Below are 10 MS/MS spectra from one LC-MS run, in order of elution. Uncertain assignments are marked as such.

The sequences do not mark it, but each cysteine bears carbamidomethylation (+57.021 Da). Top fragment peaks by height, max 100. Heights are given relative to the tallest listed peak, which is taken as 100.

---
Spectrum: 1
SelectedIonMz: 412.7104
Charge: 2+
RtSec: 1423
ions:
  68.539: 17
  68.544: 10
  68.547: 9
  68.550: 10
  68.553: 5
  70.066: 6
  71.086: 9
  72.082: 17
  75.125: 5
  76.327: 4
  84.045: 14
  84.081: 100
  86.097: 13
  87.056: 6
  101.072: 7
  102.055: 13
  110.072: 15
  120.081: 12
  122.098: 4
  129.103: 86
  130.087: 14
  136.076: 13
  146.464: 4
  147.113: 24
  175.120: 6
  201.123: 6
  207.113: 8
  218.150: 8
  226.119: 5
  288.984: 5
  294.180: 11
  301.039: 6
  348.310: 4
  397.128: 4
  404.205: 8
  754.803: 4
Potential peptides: none found

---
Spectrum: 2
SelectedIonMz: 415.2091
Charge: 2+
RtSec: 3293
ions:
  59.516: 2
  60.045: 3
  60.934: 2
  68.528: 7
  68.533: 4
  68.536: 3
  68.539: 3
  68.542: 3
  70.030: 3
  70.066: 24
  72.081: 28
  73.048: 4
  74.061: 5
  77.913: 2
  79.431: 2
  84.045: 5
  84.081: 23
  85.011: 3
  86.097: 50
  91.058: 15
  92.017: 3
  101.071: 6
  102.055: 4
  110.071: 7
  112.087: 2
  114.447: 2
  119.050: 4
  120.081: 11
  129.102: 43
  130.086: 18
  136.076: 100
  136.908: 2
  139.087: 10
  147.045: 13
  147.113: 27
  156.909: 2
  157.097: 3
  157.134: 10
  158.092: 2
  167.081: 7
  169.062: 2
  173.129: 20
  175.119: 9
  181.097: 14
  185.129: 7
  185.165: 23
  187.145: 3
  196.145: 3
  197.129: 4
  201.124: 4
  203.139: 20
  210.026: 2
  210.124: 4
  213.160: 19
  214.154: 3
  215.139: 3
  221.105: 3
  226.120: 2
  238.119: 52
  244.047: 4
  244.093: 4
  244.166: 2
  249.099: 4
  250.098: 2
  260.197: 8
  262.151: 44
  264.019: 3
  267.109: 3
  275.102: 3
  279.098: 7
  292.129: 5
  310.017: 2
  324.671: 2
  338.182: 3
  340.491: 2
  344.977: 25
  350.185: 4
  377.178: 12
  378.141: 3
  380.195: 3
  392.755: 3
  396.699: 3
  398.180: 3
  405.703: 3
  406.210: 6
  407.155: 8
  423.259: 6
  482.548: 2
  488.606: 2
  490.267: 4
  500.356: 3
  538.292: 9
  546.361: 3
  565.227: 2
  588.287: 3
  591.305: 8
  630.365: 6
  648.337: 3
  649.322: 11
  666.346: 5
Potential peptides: unassigned

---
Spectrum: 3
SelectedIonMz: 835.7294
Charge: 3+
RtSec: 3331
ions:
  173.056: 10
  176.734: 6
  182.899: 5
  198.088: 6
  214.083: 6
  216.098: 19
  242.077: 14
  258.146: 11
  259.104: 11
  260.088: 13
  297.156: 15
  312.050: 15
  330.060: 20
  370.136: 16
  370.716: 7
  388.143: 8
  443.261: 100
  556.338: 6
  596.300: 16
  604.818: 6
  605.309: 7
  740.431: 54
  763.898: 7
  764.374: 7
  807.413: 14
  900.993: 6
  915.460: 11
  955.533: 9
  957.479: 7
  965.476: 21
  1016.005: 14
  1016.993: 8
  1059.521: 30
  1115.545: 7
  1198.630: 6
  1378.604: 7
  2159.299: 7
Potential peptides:
- NGSQSTTSQSNDVDKSQPSIPAQK at M+1 (90%)
PTMs: none
Formula: C100H166N32O43
Explained intensity: 68%
What each peak is:
- y4, 443.261
- y7, 740.431
- y20++, 1059.521
- y18++, 965.476
- int SQ, 216.098
- b4-NH3, 370.136
- int PAQ, 297.156
- y19++, 1016.005
- y15++, 807.413
- b3-NH3, 242.077
- b3, 259.104
- y2-NH3, 258.146
- y9, 955.533
- y14++, 763.898
- y7++, 370.716
- y11, 1198.630
- y5, 556.338
- int SQ-H2O, 198.088

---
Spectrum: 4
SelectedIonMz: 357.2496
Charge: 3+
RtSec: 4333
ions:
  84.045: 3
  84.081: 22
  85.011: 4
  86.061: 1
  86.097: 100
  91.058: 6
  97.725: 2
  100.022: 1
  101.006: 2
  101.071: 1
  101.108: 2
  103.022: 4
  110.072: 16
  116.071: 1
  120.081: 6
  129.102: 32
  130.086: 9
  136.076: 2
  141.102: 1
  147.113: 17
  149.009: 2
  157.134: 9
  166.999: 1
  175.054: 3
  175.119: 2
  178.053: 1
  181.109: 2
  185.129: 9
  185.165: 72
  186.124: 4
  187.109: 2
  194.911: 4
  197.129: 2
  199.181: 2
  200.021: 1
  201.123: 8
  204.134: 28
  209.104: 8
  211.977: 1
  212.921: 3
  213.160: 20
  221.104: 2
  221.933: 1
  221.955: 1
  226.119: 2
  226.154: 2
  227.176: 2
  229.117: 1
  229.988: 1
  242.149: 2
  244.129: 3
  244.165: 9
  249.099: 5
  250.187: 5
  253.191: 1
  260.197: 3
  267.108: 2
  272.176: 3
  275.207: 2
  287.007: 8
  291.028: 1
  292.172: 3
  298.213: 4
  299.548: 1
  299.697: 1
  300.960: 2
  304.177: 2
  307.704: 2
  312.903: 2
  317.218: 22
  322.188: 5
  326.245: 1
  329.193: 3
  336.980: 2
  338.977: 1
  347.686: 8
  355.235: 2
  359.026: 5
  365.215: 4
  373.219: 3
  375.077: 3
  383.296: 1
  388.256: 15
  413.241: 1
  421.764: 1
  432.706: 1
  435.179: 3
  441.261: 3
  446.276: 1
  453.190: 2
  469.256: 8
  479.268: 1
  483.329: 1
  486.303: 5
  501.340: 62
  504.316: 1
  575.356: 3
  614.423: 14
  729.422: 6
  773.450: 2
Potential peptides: not identified
Seems to contain ions of: VILAIGK/2 at m/z 357.25, with y1 147.113, y2 204.134, b2 213.160, y3 317.218, b3 326.245, y4 388.256, y5 501.340, y6 614.423

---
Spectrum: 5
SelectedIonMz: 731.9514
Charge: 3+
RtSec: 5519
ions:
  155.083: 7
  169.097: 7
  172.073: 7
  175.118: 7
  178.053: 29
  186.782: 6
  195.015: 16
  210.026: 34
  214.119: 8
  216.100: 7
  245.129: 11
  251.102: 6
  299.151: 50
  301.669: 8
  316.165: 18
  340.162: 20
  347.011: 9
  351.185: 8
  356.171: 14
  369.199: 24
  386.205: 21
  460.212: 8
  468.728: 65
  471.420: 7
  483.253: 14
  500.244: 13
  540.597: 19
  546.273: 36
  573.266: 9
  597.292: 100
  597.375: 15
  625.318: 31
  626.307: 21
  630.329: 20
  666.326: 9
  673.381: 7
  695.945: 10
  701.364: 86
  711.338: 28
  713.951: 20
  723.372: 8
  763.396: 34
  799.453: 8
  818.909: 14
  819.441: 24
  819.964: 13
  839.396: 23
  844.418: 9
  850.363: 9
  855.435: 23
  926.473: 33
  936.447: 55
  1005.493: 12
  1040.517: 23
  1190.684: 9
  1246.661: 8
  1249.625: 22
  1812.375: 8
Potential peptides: no peptide assigned

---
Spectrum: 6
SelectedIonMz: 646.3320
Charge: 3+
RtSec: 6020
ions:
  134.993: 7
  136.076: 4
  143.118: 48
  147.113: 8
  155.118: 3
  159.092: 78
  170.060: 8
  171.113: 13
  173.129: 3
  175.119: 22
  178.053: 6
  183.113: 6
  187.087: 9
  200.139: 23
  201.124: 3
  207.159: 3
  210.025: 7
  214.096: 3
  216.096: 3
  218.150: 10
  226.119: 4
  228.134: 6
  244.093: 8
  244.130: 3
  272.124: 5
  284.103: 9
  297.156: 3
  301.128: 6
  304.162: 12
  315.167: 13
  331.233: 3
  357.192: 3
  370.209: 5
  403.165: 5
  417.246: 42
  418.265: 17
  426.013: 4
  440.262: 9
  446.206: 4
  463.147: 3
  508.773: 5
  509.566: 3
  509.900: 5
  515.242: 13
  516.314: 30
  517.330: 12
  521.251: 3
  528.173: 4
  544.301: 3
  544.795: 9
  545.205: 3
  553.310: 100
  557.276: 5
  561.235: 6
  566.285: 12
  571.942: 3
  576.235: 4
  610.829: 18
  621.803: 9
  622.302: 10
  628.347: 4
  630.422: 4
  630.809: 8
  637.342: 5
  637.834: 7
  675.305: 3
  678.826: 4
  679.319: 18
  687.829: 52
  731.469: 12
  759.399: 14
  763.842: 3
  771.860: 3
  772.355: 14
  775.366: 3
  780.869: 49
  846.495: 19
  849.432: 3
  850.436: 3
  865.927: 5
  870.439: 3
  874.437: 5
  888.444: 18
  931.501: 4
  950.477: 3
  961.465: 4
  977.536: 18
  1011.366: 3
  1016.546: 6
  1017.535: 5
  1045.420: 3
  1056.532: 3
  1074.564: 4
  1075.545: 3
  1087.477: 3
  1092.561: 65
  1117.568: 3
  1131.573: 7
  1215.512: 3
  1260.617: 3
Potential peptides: not identified

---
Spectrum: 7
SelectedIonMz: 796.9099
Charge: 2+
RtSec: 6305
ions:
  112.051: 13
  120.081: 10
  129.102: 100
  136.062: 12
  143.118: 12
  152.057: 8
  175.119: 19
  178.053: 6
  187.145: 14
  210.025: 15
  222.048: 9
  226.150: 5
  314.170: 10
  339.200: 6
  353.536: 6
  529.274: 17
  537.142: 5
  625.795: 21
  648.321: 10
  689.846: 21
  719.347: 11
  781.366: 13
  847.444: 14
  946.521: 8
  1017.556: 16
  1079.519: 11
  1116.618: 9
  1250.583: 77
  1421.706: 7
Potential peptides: not identified

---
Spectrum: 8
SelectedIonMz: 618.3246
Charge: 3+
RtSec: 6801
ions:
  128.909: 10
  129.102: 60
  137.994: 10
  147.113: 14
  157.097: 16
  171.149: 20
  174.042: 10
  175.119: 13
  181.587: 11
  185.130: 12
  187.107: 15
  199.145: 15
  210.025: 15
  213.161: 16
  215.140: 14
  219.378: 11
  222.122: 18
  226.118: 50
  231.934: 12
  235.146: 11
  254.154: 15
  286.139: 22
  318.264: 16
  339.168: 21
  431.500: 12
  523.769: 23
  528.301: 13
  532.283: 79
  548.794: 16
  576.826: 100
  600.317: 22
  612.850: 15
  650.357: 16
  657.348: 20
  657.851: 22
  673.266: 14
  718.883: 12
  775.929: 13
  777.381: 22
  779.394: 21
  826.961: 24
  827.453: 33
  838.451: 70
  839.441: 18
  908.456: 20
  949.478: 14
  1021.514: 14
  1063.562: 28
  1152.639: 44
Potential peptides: no peptide assigned

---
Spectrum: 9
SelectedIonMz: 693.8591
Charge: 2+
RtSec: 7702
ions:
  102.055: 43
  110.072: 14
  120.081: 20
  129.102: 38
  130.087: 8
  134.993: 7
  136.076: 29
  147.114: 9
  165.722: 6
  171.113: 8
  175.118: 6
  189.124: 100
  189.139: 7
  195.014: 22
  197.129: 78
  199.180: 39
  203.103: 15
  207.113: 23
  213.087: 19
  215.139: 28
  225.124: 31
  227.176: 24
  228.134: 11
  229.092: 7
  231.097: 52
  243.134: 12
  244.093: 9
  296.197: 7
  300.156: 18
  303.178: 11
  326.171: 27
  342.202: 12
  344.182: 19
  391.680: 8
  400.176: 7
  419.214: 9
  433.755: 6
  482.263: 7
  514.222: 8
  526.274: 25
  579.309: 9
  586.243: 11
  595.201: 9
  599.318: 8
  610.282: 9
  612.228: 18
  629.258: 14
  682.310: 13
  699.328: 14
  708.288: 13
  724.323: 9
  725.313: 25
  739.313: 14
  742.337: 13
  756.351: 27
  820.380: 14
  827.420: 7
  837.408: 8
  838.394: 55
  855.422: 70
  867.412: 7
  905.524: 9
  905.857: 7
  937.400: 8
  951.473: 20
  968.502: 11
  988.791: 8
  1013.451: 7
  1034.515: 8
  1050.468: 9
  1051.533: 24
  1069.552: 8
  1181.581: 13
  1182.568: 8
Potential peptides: unassigned

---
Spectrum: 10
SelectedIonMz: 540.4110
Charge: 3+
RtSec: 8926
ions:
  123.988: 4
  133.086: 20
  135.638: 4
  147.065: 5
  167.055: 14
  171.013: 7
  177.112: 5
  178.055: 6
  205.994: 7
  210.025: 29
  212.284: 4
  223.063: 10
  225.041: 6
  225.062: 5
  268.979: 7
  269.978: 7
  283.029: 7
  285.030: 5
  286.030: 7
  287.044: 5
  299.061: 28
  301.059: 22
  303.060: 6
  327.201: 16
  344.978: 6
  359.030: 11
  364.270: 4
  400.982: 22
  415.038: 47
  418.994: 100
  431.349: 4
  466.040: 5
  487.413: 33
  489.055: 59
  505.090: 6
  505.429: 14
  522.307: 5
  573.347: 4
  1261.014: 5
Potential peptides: not identified

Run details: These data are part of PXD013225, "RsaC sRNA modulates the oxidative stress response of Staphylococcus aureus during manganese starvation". Source species: Staphylococcus aureus. Cytoplasmic protein extracts from cells grown 6 h, trypsin digestion, label-free spectral count nanoLC-MS/MS (TripleTOF 5600 or Q Exactive), in triplicate. Experimental condition: material: cytoplasmic proteins; method: label-free nanoLC-MS/MS. Proteolytic enzyme: trypsin.